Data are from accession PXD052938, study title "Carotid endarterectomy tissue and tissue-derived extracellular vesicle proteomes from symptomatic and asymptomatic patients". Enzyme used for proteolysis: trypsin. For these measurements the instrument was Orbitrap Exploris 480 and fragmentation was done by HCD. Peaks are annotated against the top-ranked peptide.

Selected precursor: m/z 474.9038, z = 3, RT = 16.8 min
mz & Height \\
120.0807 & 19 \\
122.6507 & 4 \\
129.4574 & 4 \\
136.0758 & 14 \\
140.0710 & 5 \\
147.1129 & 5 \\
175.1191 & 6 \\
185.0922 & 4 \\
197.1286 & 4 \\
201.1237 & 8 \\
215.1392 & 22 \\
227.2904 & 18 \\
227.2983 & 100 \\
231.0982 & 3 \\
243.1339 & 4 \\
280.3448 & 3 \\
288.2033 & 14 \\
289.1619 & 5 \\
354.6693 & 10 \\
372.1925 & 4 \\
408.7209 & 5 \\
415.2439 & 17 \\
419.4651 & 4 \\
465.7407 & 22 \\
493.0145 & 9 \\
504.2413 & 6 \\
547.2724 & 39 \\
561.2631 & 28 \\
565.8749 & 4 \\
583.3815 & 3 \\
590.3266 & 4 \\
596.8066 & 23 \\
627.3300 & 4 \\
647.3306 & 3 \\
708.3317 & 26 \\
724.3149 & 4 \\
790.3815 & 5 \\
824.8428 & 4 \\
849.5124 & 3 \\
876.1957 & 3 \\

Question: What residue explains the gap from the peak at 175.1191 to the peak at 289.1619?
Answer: For a gap of 114.0428, the match is asparagine (N), with residue mass 114.0429.

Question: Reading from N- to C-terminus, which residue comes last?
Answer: Arginine (R)

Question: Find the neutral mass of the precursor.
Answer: Neutral mass = 3 × (m/z − 1.00728) = 1421.690 Da.

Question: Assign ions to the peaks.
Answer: imm Y 136.0758, y(1) 175.1191, b(2) 231.0982, y(2) 289.1619, y(6)^2 408.7209, y(7)^2 465.7407, y(8)^2 547.2724, y(9)^2 596.8066, y(10)^2 647.3306

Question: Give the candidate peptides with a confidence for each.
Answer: {"ETVYNLREENR": 0.99}

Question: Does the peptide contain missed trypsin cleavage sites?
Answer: 1 missed, following R7.